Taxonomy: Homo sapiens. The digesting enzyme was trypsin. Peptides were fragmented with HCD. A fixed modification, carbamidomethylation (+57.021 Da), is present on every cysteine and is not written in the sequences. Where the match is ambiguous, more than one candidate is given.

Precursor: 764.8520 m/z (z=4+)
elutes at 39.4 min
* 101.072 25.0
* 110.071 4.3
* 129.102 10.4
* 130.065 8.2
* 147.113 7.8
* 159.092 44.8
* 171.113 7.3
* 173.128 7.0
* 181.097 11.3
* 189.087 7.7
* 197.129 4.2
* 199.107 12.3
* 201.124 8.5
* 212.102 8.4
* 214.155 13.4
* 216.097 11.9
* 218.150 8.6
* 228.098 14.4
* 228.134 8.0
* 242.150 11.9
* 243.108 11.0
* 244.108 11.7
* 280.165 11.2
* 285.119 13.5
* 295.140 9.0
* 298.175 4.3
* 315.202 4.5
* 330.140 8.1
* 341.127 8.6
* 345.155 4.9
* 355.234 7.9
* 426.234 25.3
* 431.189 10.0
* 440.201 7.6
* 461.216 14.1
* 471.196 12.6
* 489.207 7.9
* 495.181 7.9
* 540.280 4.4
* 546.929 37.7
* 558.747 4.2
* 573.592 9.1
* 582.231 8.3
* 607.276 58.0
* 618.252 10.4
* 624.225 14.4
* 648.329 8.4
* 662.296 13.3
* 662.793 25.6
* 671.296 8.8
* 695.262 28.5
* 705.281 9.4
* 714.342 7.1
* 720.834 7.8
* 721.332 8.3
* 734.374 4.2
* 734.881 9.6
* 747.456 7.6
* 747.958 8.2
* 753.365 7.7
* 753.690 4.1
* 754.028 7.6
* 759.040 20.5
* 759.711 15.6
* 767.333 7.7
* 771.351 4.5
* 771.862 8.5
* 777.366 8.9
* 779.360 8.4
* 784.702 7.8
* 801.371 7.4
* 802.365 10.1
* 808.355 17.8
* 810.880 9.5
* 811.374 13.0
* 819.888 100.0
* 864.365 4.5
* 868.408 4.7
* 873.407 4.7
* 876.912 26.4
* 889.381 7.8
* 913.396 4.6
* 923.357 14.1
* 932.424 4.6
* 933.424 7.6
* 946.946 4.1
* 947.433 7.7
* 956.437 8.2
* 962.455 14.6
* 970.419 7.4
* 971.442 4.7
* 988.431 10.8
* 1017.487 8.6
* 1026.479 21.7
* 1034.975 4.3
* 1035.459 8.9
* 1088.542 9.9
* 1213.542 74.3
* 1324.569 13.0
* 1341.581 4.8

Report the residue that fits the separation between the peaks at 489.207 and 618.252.
The gap is 129.045, which matches glutamate (E), residue mass 129.043.

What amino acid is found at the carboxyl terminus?
It is lysine (K).

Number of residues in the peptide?
It contains 29 residues.

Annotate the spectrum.
147.113 (y1), 218.150 (y2), 873.407 (y7), 558.747 (y10^2+), 1213.542 (y11), 607.276 (y11^2+), 1341.581 (y12), 671.296 (y12^2+), 720.834 (y13^2+), 771.351 (y14^2+), 819.888 (y15^2+), 546.929 (y15^3+), 876.912 (y16^2+), 1034.975 (y19^2+), 784.702 (y22^3+), 971.442 (y27^3+), 489.207 (b5), 618.252 (b6), 705.281 (b7), 889.381 (b9), 988.431 (b10), 129.102 (y1-H2O), 201.124 (y2-NH3), 1324.569 (y12-NH3), 662.296 (y12-H2O^2+), 662.793 (y12-NH3^2+), 810.880 (y15-H2O^2+), 811.374 (y15-NH3^2+), 868.408 (y16-NH3^2+), 932.424 (y17-NH3^2+), 1026.479 (y19-NH3^2+), 228.098 (b3-H2O), 285.119 (b4-H2O), 471.196 (b5-H2O), 970.419 (b10-H2O), 461.216 (a5), 171.113 (internal PT-CO), 181.097 (internal PT-H2O), 189.087 (internal ST), 199.107 (internal PT), 212.102 (internal NP), 216.097 (internal SQ), 228.134 (internal VQ), 243.108 (internal QN), 244.108 (internal GW), 280.165 (internal PTV-H2O), 298.175 (internal PTV), 330.140 (internal SQN), 345.155 (internal TGW), 426.234 (internal PTVQ), 431.189 (internal TSQN), 101.072 (imm. Q), 110.071 (imm. H), 159.092 (imm. W), 721.332 (y13^2+ isotope)

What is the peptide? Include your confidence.
  GSTGWESPSVTSQNPTVQPGGEHMNSWAK - 0.99